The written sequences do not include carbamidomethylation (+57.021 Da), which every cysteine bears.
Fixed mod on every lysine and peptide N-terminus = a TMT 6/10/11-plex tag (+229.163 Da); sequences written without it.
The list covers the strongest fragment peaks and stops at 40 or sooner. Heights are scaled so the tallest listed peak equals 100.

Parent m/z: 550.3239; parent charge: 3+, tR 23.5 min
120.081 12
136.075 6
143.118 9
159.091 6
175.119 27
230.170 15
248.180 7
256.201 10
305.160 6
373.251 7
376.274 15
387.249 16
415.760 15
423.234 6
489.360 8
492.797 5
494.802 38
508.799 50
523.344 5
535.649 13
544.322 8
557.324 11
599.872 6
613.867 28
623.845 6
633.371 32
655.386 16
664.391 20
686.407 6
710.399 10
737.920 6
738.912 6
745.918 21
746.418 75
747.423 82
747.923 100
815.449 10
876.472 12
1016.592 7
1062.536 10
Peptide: KGEGWPITFR - very strong
Matched intensity: 41% | Bonds covered: 8 of 9 | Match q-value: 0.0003 | Organism: Chaetomium thermophilum | Residues whose order the peaks leave open: G2-E3
Marked peaks:
120.081 12 imm(F)
136.075 6 none
143.118 9 none
159.091 6 imm(W)
175.119 27 y1
230.170 15 tag ion
248.180 7 none
256.201 10 none
305.160 6 y2-NH3
373.251 7 none
376.274 15 none
387.249 16 b3++
415.760 15 b4++
423.234 6 y3
489.360 8 none
492.797 5 none
494.802 38 none
508.799 50 b5++
523.344 5 none
535.649 13 none
544.322 8 precursor-H2O+++
557.324 11 b6++
599.872 6 none
613.867 28 b7++
623.845 6 none
633.371 32 y5
655.386 16 b8-H2O++
664.391 20 b8++
686.407 6 none
710.399 10 none
737.920 6 b9++
738.912 6 none
745.918 21 none
746.418 75 none
747.423 82 none
747.923 100 none
815.449 10 none
876.472 12 y7
1016.592 7 b5
1062.536 10 y9

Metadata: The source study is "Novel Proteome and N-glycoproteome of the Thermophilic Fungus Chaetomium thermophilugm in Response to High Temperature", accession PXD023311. Sampled organism(s): Thermochaetoides thermophila. Recorded for this sample: strain: CGMCC 3.17990; material: mycelium; medium: CCM medium; time: 3 days growth; temperature: 30, 50 and 55 °C mixed in one TMT set; fraction: 8. Digestion enzyme: trypsin. Note that the data were acquired on Q Exactive Plus with HCD fragmentation.